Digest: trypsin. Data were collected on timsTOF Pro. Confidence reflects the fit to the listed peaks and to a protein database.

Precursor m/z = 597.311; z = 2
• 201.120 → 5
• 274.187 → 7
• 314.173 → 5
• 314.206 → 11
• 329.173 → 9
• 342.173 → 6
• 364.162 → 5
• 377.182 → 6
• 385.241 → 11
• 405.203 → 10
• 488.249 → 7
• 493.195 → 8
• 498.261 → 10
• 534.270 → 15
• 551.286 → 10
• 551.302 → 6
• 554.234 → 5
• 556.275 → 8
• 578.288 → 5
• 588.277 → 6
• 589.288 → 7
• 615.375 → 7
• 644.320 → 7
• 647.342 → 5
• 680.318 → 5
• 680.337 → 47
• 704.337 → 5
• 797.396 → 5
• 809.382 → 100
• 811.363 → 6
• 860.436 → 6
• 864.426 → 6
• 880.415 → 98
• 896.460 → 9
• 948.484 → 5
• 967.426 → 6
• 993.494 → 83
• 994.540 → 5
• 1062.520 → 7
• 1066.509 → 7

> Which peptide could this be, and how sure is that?
SILAEEYNVR
Confidence: 99%

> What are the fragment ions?
274.187 → y2
551.286 → y4
680.337 → y5
809.382 → y6
880.415 → y7
993.494 → y8
201.120 → b2
314.206 → b3
385.241 → b4
534.270 → y4-NH3
488.249 → y8-H2O++
377.182 → internal YNV

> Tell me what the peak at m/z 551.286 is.
Assignment for m/z 551.286: y4, i.e. the last 4 residues (YNVR), charge 1+.

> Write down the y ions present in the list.
y2, y4, y5, y6, y7 and y8.

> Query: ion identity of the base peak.
At m/z 809.382 the ion is y6, which denotes the last 6 residues (EEYNVR), charge 1+.

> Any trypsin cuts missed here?
No.